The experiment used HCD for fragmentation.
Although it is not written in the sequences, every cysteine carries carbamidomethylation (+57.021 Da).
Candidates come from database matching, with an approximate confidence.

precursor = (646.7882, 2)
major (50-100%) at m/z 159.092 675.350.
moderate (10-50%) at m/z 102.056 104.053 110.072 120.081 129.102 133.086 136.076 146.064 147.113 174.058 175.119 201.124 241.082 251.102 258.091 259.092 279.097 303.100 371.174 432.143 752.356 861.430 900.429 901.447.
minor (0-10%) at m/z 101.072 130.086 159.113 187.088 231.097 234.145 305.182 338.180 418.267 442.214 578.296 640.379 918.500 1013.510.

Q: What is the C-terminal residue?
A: K = lysine.

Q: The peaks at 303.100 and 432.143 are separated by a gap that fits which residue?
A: The match is glutamate (E): gap 129.043, residue mass 129.043.

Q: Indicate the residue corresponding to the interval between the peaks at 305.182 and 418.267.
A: That is a gap of 113.085, so it matches leucine or isoleucine (L/I) (residue mass 113.084).

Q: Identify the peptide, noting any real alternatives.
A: (ac)-MEEWPCIASK (prob. 99%)

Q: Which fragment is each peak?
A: 102.06: imm E | 104.05: imm M | 129.10: y1-H2O | 130.09: y1-NH3 | 146.06: a1 | 147.11: y1 | 159.09: imm W | 174.06: b1 | 231.10: int. EE-CO | 234.15: y2 | 241.08: int. EE-H2O | 258.09: int. PC | 259.09: int. EE | 303.10: b2 | 305.18: y3 | 338.18: y6++ | 371.17: int. PCI | 418.27: y4 | 432.14: b3 | 442.21: int. PCIA | 578.30: y5 | 675.35: y6 | 861.43: y7

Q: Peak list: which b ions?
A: b1, b2 and b3.

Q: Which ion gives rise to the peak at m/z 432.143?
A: The signal at m/z 432.143 corresponds to b3, namely the first 3 residues (MEE), charge 1+.

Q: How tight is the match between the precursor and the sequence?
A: Theory gives m/z 646.7861; the error is then +3.2 ppm.